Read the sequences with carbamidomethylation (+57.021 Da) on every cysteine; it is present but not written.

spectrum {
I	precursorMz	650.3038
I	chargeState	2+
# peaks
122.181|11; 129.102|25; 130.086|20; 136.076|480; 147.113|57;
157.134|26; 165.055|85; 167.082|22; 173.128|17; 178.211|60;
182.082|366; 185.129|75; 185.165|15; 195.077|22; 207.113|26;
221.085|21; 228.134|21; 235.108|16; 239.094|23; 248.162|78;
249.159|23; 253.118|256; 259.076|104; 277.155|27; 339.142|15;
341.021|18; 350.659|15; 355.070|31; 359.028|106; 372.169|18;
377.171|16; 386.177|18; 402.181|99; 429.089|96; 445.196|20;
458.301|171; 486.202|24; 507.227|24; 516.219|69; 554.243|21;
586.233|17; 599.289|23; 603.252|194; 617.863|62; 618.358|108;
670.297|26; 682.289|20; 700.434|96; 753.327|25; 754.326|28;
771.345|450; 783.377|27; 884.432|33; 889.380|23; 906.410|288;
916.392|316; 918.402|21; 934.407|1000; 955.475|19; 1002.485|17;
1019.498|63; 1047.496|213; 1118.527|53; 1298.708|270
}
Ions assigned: 182.082: y(1) +Y | 253.118: y(2) +A | 402.181: b(3) +TYH | 516.219: b(4) +N | 603.252: b(5) +S | 350.659: b(6)^2 +P | 771.345: b(7) +A | 386.177: b(7)^2 | 934.407: b(8) +Y | 1047.496: b(9) +L | 1118.527: b(10) +A | 235.108: y(2)-H2O | 586.233: b(5)-NH3 | 682.289: b(6)-H2O | 753.327: b(7)-H2O | 754.326: b(7)-NH3 | 377.171: b(7)-H2O^2 | 916.392: b(8)-H2O | 906.410: a(8) | 1019.498: a(9) | 157.134: int LA-CO | 185.129: int LA | 249.159: int YL-CO | 277.155: int YL | 339.142: int HNS | 136.076: Y immonium
Possible identities:
1) TYHNSPAYLAY (99%)
Molecular formula: C61H82N14O18
Error: -0.1 ppm
Matched intensity: 69%
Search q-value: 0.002
Source protein: SWI/SNF-related matrix-associated actin-dependent regulator of chromatin subfamily E member 1-like isoform X1 (LOC113500358, A0A7E5W8B8)
Measured neutral mass: 1298.593 Da
Peptide ends: one end was not made by the enzyme
Order not fixed by the main ion series: T1-H3

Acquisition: Organisms in this study: Spodoptera frugiperda and Trichoplusia ni. Sample details: strain: High Five; material: cells; extract: tryptic peptides, high pH reversed-phase prefractionated; method: MaxQuant Andromeda peak list, HCD FTMS. Peptides were generated by digestion with trypsin. Fragment peaks have been charge-reduced to 1+ wherever their charge could be determined.